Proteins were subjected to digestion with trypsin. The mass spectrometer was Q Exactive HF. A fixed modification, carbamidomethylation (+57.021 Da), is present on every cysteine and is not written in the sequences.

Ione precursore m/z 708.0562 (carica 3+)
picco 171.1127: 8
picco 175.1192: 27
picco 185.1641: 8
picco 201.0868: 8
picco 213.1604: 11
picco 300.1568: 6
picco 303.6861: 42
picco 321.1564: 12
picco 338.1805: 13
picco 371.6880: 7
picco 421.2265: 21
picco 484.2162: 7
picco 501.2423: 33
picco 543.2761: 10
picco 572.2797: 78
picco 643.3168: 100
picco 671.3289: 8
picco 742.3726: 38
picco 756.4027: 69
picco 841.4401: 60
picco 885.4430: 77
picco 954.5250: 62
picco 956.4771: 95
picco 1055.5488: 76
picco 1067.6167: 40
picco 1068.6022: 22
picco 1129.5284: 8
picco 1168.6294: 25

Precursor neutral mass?
2121.147 Da = 3 × (m/z − 1.00728).

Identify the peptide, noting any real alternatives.
DKDAIQAVLIVAEIAAYYR
Est. probability: 0.99
Also possible: none in contention

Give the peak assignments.
mz,ion
175.1192,y1 +R
338.1805,y2 +Y
501.2423,y3 +Y
572.2797,y4 +A
643.3168,y5 +A
756.4027,y6 +I
885.4430,y7 +E
956.4771,y8 +A
1055.5488,y9 +V
1168.6294,y10 +I
543.2761,b5
671.3289,b6 +Q
742.3726,b7 +A
371.6880,b7++
841.4401,b8 +V
421.2265,b8++
954.5250,b9 +L
1067.6167,b10 +I
321.1564,y2-NH3
484.2162,y3-NH3
171.1127,int. AV
185.1641,int. VL-CO
201.0868,int. AE
213.1604,int. VL
300.1568,int. DAI